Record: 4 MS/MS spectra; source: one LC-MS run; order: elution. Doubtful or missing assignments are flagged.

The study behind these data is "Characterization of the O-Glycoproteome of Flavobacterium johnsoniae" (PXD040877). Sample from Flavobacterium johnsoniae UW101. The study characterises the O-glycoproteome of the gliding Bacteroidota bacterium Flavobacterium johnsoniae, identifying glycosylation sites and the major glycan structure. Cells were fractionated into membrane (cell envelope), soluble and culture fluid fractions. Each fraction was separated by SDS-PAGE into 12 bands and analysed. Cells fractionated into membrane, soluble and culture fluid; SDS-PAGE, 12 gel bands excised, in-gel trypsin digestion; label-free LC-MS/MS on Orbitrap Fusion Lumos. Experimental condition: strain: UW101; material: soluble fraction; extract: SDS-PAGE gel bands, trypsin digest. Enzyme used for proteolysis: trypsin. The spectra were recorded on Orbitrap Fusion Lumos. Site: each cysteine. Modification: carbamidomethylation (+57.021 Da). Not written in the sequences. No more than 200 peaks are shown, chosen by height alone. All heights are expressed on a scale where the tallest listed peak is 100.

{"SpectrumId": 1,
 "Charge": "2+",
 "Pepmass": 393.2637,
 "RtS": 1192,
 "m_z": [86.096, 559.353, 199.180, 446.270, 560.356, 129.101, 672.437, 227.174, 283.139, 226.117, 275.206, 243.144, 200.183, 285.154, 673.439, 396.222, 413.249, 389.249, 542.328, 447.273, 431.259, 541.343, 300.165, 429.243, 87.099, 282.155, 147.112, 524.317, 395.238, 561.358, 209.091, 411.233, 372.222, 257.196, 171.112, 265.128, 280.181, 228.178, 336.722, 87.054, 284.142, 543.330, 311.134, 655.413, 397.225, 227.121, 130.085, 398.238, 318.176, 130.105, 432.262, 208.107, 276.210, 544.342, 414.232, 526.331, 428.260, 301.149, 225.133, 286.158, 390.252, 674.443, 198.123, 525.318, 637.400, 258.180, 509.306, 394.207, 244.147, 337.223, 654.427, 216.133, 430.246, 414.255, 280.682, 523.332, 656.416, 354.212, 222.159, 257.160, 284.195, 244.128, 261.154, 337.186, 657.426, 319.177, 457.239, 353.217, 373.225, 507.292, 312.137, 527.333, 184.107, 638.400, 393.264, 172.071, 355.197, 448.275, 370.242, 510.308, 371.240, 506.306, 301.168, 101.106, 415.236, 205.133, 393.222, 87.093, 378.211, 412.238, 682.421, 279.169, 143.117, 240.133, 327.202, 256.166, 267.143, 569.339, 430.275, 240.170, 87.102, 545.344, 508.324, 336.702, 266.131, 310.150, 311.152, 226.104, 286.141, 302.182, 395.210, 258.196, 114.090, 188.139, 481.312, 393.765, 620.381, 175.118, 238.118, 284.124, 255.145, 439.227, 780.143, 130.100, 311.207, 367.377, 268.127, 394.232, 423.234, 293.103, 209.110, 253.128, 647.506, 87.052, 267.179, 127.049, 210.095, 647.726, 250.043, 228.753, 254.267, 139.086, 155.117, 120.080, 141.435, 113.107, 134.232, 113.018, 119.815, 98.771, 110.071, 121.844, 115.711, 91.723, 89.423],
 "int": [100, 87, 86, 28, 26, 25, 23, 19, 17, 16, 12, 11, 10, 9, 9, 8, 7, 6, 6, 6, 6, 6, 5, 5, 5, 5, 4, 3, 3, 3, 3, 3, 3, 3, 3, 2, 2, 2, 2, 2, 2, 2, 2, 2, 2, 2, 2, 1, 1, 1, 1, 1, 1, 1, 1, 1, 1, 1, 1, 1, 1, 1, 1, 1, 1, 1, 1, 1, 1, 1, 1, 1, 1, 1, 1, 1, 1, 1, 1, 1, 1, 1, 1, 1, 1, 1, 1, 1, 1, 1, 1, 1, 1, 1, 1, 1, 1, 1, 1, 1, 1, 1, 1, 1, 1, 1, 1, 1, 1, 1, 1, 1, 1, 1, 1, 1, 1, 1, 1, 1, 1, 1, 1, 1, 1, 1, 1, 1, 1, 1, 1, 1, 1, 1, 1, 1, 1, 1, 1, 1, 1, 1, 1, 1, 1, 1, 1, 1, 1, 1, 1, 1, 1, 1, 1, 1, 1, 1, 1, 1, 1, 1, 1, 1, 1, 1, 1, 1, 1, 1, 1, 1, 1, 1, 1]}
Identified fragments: 147.11 y1 +K, 275.21 y2 +K, 389.25 y3 +N, 446.27 y4 +G, 559.35 y5 +L, 280.18 y5²⁺, 672.44 y6 +I, 336.72 y6²⁺, 227.17 b2 +II, 129.10 y1-H2O, 130.09 y1-NH3, 257.20 y2-H2O, 258.18 y2-NH3, 371.24 y3-H2O, 372.22 y3-NH3, 428.26 y4-H2O, 429.24 y4-NH3, 542.33 y5-NH3, 655.41 y6-NH3, 311.21 b6-H2O²⁺, 199.18 a2, 393.26 p²⁺, 143.12 int. LG-CO, 171.11 int. LG, 172.07 int. GN, 243.14 int. NK, 284.20 int. ILG, 285.15 int. LGN, 300.17 int. GNK, 398.24 int. ILGN, 413.25 int. LGNK, 86.10 Imm-L/I, 87.05 Imm-N, 101.11 Imm-K, 130.11 y1-H2O 13C, 200.18 a2 13C, 228.18 b2 13C, 244.15 int. NK 13C, 258.20 y2-H2O 13C, 276.21 y2 13C, 280.68 y5²⁺ 13C, 286.16 int. LGN 13C, 301.17 int. GNK 13C, 337.22 y6²⁺ 13C, 373.23 y3-NH3 13C, 390.25 y3 13C, 393.77 p²⁺ 13C, 414.26 int. LGNK 13C, 430.25 y4-NH3 13C, 447.27 y4 13C, 448.28 y4 13C2, 543.33 y5-NH3 13C, 560.36 y5 13C, 561.36 y5 13C2, 656.42 y6-NH3 13C, 673.44 y6 13C, 674.44 y6 13C2
Proposed peptides: {"IILGNKK": "near certain"}
Molecular formula: C36H68N10O9 | Intensity explained: 80% | Bond coverage: 6 of 6 | Measured neutral mass: 784.513 Da

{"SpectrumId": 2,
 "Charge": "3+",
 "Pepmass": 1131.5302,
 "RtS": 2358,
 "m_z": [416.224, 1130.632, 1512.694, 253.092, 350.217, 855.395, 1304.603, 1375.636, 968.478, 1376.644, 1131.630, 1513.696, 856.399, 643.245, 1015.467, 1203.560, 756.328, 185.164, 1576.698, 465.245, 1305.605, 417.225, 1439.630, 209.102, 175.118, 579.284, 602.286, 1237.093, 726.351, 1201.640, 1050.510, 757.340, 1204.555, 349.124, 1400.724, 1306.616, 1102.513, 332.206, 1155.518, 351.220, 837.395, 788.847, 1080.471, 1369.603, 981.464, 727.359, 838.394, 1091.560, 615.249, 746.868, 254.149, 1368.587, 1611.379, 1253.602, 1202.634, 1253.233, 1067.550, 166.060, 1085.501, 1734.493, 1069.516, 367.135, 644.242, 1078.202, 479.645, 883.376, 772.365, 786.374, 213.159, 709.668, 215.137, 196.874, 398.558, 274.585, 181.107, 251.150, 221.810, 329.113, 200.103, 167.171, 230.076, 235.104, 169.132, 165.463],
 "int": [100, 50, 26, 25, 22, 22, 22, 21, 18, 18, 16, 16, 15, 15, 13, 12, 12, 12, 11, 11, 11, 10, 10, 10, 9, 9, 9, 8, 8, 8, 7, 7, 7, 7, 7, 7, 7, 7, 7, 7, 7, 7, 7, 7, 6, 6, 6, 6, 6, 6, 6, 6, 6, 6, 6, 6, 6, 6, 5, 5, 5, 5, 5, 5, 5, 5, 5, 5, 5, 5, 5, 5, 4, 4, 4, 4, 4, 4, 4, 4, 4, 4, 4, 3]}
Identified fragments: none
Proposed peptides: none found
Measured neutral mass: 3391.569 Da

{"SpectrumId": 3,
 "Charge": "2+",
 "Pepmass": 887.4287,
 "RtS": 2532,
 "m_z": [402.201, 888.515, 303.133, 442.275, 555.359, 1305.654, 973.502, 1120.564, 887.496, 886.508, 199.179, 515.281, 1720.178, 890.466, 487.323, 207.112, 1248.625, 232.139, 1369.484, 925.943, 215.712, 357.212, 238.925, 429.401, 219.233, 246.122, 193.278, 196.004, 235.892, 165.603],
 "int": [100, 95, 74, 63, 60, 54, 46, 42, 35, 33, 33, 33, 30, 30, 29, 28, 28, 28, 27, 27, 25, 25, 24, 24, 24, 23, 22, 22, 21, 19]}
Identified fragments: 232.14 y2 +GR, 442.28 y4 +PI, 555.36 y5 +L, 890.47 y8 +GYD, 1305.65 y12-CH4SO, 207.11 a2
Proposed peptides: {"SFGLGQFM[Oxidation]GYDLPIGR": "likely"}
Measured neutral mass: 1772.843 Da

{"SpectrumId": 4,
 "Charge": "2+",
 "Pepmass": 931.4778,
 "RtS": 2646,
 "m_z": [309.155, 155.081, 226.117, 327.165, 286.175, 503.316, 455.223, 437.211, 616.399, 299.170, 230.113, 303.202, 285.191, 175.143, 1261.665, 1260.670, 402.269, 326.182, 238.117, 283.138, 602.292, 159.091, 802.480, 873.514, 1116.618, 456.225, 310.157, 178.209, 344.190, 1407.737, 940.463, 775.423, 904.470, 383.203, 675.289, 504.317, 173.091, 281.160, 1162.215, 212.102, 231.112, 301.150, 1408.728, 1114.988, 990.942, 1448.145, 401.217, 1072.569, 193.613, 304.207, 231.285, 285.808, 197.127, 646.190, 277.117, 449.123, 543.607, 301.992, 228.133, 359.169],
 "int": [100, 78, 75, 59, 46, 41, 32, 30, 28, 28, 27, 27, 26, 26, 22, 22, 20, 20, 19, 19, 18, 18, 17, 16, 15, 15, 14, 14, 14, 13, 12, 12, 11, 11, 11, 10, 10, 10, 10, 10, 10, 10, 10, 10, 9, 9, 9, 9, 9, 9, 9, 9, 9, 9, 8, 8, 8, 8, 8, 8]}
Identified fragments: none
Proposed peptides: unidentified
Measured neutral mass: 1860.941 Da